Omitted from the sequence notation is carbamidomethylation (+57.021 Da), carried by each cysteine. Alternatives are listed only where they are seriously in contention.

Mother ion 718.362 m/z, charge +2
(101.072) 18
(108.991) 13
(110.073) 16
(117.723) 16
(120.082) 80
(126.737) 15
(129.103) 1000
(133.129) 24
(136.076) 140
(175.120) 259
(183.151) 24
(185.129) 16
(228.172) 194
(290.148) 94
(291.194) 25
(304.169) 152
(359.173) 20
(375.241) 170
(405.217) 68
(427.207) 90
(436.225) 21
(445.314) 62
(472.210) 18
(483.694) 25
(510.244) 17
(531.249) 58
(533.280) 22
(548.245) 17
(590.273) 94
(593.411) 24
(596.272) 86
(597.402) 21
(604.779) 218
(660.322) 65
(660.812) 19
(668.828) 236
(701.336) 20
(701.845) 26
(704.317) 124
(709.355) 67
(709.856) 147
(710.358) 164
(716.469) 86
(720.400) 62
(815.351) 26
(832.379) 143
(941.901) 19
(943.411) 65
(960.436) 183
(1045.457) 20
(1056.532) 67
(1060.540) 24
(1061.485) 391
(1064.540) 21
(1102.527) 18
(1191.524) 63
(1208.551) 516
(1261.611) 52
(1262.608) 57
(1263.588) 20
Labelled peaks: 175.12 -> y1 +R | 290.15 -> y2 +D | 427.21 -> y3 +H | 590.27 -> y4 +Y | 704.32 -> y5 +N | 832.38 -> y6 +Q | 960.44 -> y7 +Q | 1061.49 -> y8 +T | 531.25 -> y8 2+ | 1208.55 -> y9 +F | 604.78 -> y9 2+ | 668.83 -> y10 2+ +K | 228.17 -> b2 +VK | 375.24 -> b3 +F | 1261.61 -> b10 | 815.35 -> y6-NH3 | 943.41 -> y7-NH3 | 472.21 -> y7-NH3 2+ | 1191.52 -> y9-NH3 | 596.27 -> y9-NH3 2+ | 660.32 -> y10-NH3 2+ | 709.36 -> parent-H2O 2+ | 709.86 -> parent-NH3 2+ | 101.07 -> Imm-Q | 110.07 -> Imm-H | 120.08 -> Imm-F | 136.08 -> Imm-Y | 710.36 -> parent-NH3 2+ M+1 | 1262.61 -> b10 M+1
Interpretation: VKFTQQNYHDR
Chance of being right: 99%
Mods: none
Chemical formula: C63H94N20O19
Calculated monoisotopic mass: 1434.7004 Da
Matched intensity: 66%
Backbone bonds with an ion: 10 of 10
Protein: GTP-binding protein 4 (GTPBP4, Q9BZE4)
Protein positions: 51-61
Species: Homo sapiens
Observed mass: 1434.709 Da
Order taken from the database: none

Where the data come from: The analysed material came from Homo sapiens. Experimental condition: extract: whole proteome; method: triplex SILAC (light/medium/heavy), basic reversed-phase fractionation, Q Exactive; silac mix: light DMSO, medium lenalidomide 1 uM, heavy lenalidomide 10 uM; fraction: 20. Enzyme: trypsin. Acquired with HCD fragmentation.